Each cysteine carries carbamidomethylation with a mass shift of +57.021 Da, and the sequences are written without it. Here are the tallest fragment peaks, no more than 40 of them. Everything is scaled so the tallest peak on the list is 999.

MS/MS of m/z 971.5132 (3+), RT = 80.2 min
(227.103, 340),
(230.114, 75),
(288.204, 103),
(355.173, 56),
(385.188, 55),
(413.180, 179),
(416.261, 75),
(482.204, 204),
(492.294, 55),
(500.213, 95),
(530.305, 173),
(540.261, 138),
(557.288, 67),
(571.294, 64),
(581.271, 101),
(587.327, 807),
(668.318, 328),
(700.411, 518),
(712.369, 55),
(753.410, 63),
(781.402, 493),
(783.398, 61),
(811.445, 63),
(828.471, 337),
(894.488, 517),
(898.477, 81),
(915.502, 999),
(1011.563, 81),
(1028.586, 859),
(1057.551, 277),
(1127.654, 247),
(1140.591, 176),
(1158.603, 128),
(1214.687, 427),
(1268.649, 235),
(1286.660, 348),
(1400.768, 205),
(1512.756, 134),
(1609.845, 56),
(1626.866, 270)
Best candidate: MSALHQIIYTQPEWSVLSQIGNQLR (99%)
PTMs: none; Elemental formula: C130H206N36O38S; Precursor error: +5.6 ppm; Backbone bonds with an ion: 18 of 24; Neutral mass: 2911.518 Da
Peak identities: 227.103 int. PE; 230.114 int. TQ; 288.204 y2; 385.188 b4-H2O; 413.180 int. PEW; 416.261 y3; 492.294 int. LHQI; 500.213 int. PEWS; 530.305 y4; 540.261 b5; 571.294 b10-NH3++; 587.327 y5; 668.318 b6; 700.411 y6; 712.369 int. PEWSVL; 753.410 a7; 781.402 b7; 811.445 y7-NH3; 828.471 y7; 894.488 b8; 898.477 y8-NH3; 915.502 y8; 1011.563 y9-NH3; 1028.586 y9; 1057.551 b9; 1127.654 y10; 1140.591 b10-H2O; 1158.603 b10; 1214.687 y11; 1268.649 b11-H2O; 1286.660 b11; 1400.768 y12; 1512.756 b13; 1609.845 y14-NH3; 1626.866 y14

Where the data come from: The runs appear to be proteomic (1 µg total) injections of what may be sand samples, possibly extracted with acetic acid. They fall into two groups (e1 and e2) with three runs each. For digestion, trypsin was used. The fragments were produced by HCD.